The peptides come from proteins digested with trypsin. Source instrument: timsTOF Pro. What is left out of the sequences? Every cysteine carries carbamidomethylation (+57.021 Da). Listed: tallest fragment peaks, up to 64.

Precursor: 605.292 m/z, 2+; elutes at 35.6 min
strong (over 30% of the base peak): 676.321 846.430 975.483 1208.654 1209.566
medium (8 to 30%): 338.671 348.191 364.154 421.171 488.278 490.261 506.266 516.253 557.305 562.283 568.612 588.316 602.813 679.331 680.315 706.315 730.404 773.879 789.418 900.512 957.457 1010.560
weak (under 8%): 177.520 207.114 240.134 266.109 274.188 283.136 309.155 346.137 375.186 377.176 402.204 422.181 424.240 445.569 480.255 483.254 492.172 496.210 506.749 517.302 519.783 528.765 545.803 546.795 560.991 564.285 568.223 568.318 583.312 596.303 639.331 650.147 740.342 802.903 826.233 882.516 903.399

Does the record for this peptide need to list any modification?
Negative.

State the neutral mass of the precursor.
With 1.00728 as the proton mass, (m/z − 1.00728) × 2 = 1208.569 Da.

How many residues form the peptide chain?
Residues: 11.

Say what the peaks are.
676.321 → y6
846.430 → y8
975.483 → y9
1209.566 → parent
490.261 → y4
516.253 → b5-H2O
421.171 → b4
789.418 → y7
338.671 → y6^2+
957.457 → y9-H2O
364.154 → b3
207.114 → a2
377.176 → y3
346.137 → b3-H2O

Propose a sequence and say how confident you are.
SFEGLADLSDR (99%)

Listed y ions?
y3, y4, y6, y7, y8 and y9.

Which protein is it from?
3-dehydroquinate synthase (aroB, B8H332), residues 80 to 90.

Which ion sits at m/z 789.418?
Ion y7 is the peak at m/z 789.418: the last 7 residues (LADLSDR), charge 1+.

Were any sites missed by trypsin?
No site was missed.